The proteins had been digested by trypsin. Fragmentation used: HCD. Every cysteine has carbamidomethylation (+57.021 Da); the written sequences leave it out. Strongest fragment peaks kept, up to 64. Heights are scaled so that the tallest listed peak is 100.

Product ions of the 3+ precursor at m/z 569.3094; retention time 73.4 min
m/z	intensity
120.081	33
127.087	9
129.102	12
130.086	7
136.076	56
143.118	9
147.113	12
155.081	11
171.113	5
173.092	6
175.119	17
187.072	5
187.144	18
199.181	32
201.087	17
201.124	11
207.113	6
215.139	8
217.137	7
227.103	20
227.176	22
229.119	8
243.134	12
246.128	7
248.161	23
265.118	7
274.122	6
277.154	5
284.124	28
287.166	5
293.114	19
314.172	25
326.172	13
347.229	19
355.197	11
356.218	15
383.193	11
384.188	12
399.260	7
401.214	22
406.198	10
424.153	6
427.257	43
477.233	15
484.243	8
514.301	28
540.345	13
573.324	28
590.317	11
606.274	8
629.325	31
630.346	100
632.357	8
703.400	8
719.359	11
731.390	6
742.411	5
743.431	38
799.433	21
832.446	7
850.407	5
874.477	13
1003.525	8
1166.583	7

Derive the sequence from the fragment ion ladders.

Precursor record: m/z 569.3094 | charge 3+ | neutral mass 1704.906 Da.

y ions in order from the C-terminus, measured from water plus a proton (19.018):
y1 147.113: +128.095 = K
y2 248.161: +101.048 = T
y3 347.229: +99.068 = V
y5 573.324: +226.095 = a gap that could be E + P
y6 630.346: +57.022 = G
y7 743.431: +113.085 = L/I
y8 874.477: +131.046 = M
y9 1003.525: +129.048 = E
y10 1166.583: +163.058 = Y
Step from the last y ion to MH+: 539.33 = unidentified residues

b fragments, read from the N-terminus, starting with one proton (1.007):
b2 227.176: +226.169 = perhaps L/I + L/I
b3 356.218: +129.042 = E
b4 427.257: +71.039 = A
b5 540.345: +113.088 = L/I
b6 703.400: +163.055 = Y
b7 832.446: +129.046 = E

These steps get as far as [226.169]EALYEMLG[226.095]VTK, leaving the gaps open. Each L may be isoleucine.

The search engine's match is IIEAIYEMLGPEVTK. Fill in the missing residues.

The gap of 226.169 is II, calculated 226.168.
The gap of 226.095 is PE, calculated 226.095.
Total: 1704.901 Da calculated, 1704.906 Da from the precursor.

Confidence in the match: 99%
Annotated peaks: 127.087 -> internal GP-CO, 129.102 -> y1-H2O, 130.086 -> y1-NH3, 136.076 -> imm. Y, 143.118 -> internal LG-CO, 147.113 -> y1, 155.081 -> internal GP, 171.113 -> internal LG, 173.092 -> internal EA-CO, 199.181 -> a2, 201.087 -> internal EA, 201.124 -> internal VT, 227.103 -> internal PE, 227.176 -> b2, 229.119 -> internal EV, 243.134 -> internal IE, 248.161 -> y2, 265.118 -> internal YE-CO, 277.154 -> internal IY, 284.124 -> internal GPE, 287.166 -> y5^2+, 293.114 -> internal YE, 314.172 -> internal IEA, 326.172 -> internal PEV, 347.229 -> y3, 356.218 -> b3, 383.193 -> internal GPEV, 399.260 -> a4, 406.198 -> internal IYE, 424.153 -> internal YEM, 427.257 -> b4, 477.233 -> internal EAIY, 540.345 -> b5, 573.324 -> y5, 630.346 -> y6, 703.400 -> b6, 743.431 -> y7, 832.446 -> b7, 874.477 -> y8, 1003.525 -> y9, 1166.583 -> y10
Likely also present: TICLSGFMGIDLPER/3 at m/z 570.29, with 175.119 -> y1, 215.139 -> b2, 401.214 -> y3, 514.301 -> y4, 629.325 -> y5, 742.411 -> y6, 799.433 -> y7